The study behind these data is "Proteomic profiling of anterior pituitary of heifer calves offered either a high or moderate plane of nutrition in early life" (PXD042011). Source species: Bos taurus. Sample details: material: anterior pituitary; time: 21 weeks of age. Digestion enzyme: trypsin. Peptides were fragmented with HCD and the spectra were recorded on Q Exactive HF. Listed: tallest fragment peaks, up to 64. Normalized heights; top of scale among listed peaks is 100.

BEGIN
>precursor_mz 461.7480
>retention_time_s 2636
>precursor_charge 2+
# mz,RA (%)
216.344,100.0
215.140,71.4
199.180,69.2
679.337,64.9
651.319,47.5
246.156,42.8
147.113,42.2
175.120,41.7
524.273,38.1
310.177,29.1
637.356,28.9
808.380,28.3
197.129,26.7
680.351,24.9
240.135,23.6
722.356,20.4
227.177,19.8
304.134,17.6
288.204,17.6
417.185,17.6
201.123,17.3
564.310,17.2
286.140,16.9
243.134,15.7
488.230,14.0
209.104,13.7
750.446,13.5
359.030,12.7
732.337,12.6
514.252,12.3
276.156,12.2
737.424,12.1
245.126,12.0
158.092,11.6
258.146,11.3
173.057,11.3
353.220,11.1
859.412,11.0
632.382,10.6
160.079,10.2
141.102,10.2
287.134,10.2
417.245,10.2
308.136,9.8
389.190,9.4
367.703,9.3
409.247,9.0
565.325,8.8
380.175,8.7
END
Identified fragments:
147.11: y1
310.18: y2
409.25: y3
524.27: y4
637.36: y5
750.45: y6
173.06: b2
286.14: b3
514.25: b5
258.15: a3
Candidate peptides: {"GDLIDVYK": "secure, 99%"}
Elemental formula: C42H67N9O14 | Mass error: +0.8 ppm | Backbone bonds with an ion: 6 of 7 | Protein: Interferon induced protein 44 (IFI44, A0A3Q1M1V5)